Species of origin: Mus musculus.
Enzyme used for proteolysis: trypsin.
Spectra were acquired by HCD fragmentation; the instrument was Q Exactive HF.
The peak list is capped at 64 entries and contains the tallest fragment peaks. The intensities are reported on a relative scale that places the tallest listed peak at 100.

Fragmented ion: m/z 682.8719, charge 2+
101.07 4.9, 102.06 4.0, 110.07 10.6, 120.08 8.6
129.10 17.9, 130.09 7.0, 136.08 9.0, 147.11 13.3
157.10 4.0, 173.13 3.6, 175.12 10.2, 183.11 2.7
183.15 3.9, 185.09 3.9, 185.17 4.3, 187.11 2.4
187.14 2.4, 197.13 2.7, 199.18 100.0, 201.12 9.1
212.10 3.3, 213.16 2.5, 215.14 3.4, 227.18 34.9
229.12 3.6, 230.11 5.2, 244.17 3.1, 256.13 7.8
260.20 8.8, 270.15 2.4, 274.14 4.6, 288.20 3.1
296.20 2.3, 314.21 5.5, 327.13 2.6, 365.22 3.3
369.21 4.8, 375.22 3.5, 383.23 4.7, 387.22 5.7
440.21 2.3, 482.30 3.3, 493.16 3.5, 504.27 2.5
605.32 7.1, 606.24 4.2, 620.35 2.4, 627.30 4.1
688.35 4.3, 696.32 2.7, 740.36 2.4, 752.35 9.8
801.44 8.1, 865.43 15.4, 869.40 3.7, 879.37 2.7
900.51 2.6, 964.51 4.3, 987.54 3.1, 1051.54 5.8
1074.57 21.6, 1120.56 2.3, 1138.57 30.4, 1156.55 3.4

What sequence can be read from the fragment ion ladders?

Neutral mass 1363.729 Da (precursor m/z 682.8719, 2+).

Series: y; read from: C-terminus; start: water plus a proton (19.018):
y1 147.11: +128.09 = K
y2 260.20: +113.09 = L/I
y3 375.22: +115.02 = D
y4 504.27: +129.05 = E
y5 605.32: +101.05 = T
y6 752.35: +147.03 = M(+15.99)
y7 865.43: +113.08 = L/I
y8 964.51: +99.08 = V
y9 1051.54: +87.03 = S
y10 1138.57: +87.03 = S
Whole peptide (MH+) minus the last y ion: 226.17 = perhaps L/I + L/I

The b series is read from the N-terminus and starts from a proton (1.007):
b2 227.18: +226.17 = perhaps L/I + L/I
b3 314.21: +87.03 = S

What the steps support is (226.17 Da)SSVLM(+15.99)TEDLK; they leave the rest open. L = Leu or Ile.

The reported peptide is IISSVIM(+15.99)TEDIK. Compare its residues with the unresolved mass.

226.17 Da is II, whose residues add up to 226.168.
The peptide's calculated mass is 1363.727 Da.

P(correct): 99%
Peaks accounted for: 102.06: E immonium, 129.10: y1-H2O, 130.09: y1-NH3, 147.11: y1, 173.13: IS-CO internal, 183.11: IS-H2O internal, 185.17: VI-CO internal, 187.11: SV internal, 199.18: a2, 201.12: IS internal, 213.16: VI internal, 227.18: b2, 229.12: DI internal, 256.13: SSV-H2O internal, 260.20: y2, 274.14: SSV internal, 296.20: b3-H2O, 314.21: b3, 375.22: y3, 383.23: b4-H2O, 387.22: ISSV internal, 482.30: b5-H2O, 493.16: M(+15.99)TED internal, 504.27: y4, 605.32: y5, 688.35: y6-CH4SO, 752.35: y6, 801.44: y7-CH4SO, 865.43: y7, 900.51: y8-CH4SO, 964.51: y8, 987.54: y9-CH4SO, 1051.54: y9, 1074.57: y10-CH4SO, 1120.56: y10-H2O, 1138.57: y10